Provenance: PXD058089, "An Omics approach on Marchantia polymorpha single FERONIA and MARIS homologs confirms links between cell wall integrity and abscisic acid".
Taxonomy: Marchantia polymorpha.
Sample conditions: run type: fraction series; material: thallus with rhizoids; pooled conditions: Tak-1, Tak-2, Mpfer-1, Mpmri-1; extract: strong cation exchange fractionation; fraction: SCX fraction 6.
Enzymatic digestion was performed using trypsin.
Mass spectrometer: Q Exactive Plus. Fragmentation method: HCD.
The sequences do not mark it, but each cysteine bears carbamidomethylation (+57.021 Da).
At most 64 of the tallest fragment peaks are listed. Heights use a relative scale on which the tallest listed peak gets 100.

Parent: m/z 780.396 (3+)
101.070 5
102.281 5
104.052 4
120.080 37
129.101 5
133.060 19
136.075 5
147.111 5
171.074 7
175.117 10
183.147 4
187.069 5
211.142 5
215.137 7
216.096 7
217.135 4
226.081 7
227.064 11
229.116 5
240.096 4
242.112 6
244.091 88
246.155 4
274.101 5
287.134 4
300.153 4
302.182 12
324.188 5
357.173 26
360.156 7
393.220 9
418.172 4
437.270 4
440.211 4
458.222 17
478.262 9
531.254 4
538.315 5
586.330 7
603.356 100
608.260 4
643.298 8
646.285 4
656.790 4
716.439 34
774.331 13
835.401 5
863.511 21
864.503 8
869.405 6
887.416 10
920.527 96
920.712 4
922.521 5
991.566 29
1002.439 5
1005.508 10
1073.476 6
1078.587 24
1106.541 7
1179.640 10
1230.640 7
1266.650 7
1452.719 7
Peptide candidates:
* DQLTGQMIDASTSAGFLPLFAR - firm
Modified residues: none | Monoisotopic mass: 2338.1627 Da | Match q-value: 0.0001 | Observed mass: 2338.166 Da
Fragment matches: 603.356 -> y5, 920.527 -> y8, 244.091 -> b2, 120.080 -> immonium F, 716.439 -> y6, 991.566 -> y9, 357.173 -> b3, 1078.587 -> y10, 863.511 -> y7, 458.222 -> b4, 774.331 -> b7, 302.182 -> y5++, 227.064 -> b2-NH3, 175.117 -> y1, 1179.640 -> y11, 887.416 -> b8, 393.220 -> y3, 643.298 -> b6, 215.137 -> int. LT, 226.081 -> b2-H2O, 360.156 -> int. MID, 216.096 -> a2, 1452.719 -> y14, 586.330 -> y5-NH3, 869.405 -> b8-H2O, 1073.476 -> b10, 211.142 -> int. LP, 187.069 -> int. DA, 229.116 -> int. ID, 1002.439 -> b9, 101.070 -> immonium Q, 274.101 -> int. DAS, 287.134 -> int. TGQ, 418.172 -> int. TGQM, 300.153 -> int. IDA, 246.155 -> y2, 104.052 -> immonium M, 183.147 -> int. LP-CO, 440.211 -> b4-H2O